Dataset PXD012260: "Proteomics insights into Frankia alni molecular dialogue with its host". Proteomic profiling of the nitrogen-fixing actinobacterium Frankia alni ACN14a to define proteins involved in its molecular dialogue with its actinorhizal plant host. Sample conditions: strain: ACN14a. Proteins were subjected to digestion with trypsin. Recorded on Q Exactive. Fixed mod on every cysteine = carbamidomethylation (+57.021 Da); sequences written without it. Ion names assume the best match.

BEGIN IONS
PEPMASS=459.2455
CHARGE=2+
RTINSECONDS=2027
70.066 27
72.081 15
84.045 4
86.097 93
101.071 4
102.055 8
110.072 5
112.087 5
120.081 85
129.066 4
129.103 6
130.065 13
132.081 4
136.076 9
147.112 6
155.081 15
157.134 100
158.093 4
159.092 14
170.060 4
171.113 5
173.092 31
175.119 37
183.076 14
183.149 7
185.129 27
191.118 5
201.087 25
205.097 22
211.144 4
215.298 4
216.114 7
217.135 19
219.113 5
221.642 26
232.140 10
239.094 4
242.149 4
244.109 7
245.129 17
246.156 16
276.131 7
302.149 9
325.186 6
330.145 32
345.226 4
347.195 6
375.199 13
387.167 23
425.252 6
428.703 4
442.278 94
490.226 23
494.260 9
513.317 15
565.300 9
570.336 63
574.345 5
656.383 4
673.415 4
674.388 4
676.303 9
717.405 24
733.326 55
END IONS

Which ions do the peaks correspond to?
y1 +R: 175.119
y2 +G: 232.140
y3 +I: 345.226
y4 +P: 442.278
y4^2+: 221.642
y5 +A: 513.317
y6 +G: 570.336
y7 +F: 717.405
b2 +EA: 201.087
y1-17: 158.093
y4-17: 425.252
b2-18: 183.076
b3-18: 330.145
b4-18: 387.167
a1: 102.055
a2: 173.092
internal GA-28: 101.071
internal GA: 129.066
internal IG: 171.113
internal PI-28: 183.149
internal AF-28: 191.118
internal FG: 205.097
internal PI: 211.144
internal AF: 219.113
P immonium: 70.066
E-18 immonium: 84.045
L/I immonium: 86.097
R-17 immonium: 112.087
F immonium: 120.081

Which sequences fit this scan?
EAFGAPIGR (very high, 99%)
Likely co-fragmented peptide: ALGWDEAR, charge 2, m/z 459.23; its peaks: b2 185.129, b3 242.149, y2 246.156, y3 375.199, y4 490.226, y5 676.303, y6 733.326